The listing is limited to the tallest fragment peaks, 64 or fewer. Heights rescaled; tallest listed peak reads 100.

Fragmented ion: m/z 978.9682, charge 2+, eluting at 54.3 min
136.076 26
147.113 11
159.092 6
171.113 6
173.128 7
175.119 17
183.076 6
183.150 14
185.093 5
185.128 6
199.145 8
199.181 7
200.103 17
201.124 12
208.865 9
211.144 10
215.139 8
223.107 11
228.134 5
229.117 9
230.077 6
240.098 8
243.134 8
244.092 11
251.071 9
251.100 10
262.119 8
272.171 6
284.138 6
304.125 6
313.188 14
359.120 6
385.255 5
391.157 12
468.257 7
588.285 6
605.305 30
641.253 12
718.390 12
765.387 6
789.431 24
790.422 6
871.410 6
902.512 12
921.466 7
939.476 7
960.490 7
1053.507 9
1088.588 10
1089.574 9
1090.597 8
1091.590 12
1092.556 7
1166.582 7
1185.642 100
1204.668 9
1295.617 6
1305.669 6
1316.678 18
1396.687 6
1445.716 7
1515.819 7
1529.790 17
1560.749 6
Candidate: SYFNEMPWIALPFADR
Estimated confidence: 99%
Alternatives: n/a
Molecular formula: C93H129N21O24S | Calculated mass: 1955.9240 Da | Precursor error: -1.1 ppm | Share of listed intensity explained: 52% | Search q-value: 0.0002 | Measured neutral mass: 1955.922 Da
Matched peaks: 136.076 (imm(Y)); 159.092 (imm(W)); 175.119 (y1); 183.150 (internal LP-CO); 185.128 (internal IA); 211.144 (internal LP); 223.107 (a2); 244.092 (internal NE); 251.100 (b2); 262.119 (internal FN); 284.138 (internal PW); 468.257 (internal PWIA); 588.285 (y5-NH3); 605.305 (y5); 641.253 (b5); 718.390 (y6); 789.431 (y7); 902.512 (y8); 1088.588 (y9); 1185.642 (y10); 1316.678 (y11); 1445.716 (y12)

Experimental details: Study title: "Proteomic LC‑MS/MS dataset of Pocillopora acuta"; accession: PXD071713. Sample: Pocillopora acuta. The sample: material: whole larvae (pool of 10); time: stage 4 settler. The digestion used trypsin. The instrument in this experiment was Q Exactive HF; ions were fragmented by HCD.